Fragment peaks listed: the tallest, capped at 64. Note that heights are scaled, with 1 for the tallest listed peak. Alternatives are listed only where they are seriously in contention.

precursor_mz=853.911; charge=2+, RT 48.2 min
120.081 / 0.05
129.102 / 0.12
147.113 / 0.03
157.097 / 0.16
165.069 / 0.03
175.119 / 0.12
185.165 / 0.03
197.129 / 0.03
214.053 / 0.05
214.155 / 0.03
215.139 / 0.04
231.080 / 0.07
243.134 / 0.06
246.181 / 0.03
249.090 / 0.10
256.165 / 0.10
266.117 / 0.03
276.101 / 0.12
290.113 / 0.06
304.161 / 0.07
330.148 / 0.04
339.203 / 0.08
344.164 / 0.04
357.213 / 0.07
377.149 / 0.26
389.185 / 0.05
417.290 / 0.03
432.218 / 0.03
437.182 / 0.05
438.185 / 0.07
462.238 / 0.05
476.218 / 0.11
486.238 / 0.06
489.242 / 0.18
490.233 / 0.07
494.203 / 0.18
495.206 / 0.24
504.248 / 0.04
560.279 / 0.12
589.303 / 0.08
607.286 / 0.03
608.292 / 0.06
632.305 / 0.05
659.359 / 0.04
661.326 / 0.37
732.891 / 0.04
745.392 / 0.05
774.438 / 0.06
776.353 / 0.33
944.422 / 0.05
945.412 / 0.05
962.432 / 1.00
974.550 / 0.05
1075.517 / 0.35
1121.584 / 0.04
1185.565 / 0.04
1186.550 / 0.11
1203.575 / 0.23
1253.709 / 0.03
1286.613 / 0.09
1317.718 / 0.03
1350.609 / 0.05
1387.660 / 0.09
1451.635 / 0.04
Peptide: [+43.0058]-LVTM[+15.9949]QIWDTAGQER [fairly high]
Formula: C72H115N21O25S | Matched intensity: 74% | Source protein: Ras-related protein Rab-7a (Rab7a, P51150) | Protein positions: 56-69 | Neutral mass: 1705.807 Da | Stretches of unproven order: none
Peak assignments:
- y8, 962.432
- y6, 661.326
- y9, 1075.517
- y7, 776.353
- int. TM[+15.9949]Q, 377.149
- y10, 1203.575
- y4, 489.242
- b1, 157.097
- y5, 560.279
- int. M[+15.9949]Q, 276.101
- a1, 129.102
- y1, 175.119
- int. VTM[+15.9949]Q, 476.218
- y10-NH3, 1186.550
- b2, 256.165
- int. TM[+15.9949], 249.090
- y11-CH4SO, 1286.613
- y12-CH4SO, 1387.660
- b3-H2O, 339.203
- int. TM[+15.9949]-H2O, 231.080
- y2, 304.161
- b3, 357.213
- int. TM[+15.9949]QI, 490.233
- b4-H2O, 486.238
- y8-NH3, 945.412
- y8-H2O, 944.422
- int. M[+15.9949]QI, 389.185
- b5, 632.305
- y11, 1350.609
- b6, 745.392
- b4, 504.248
- y10-H2O, 1185.565
- y3, 432.218

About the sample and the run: The sample was obtained from Mus musculus. Sample details: strain: NIH3T3; material: cell lysate; extract: biotinylated 20(S)-hydroxycholesterol probe pulldown. Peptides were produced with trypsin as the protease. The method of fragmentation was HCD.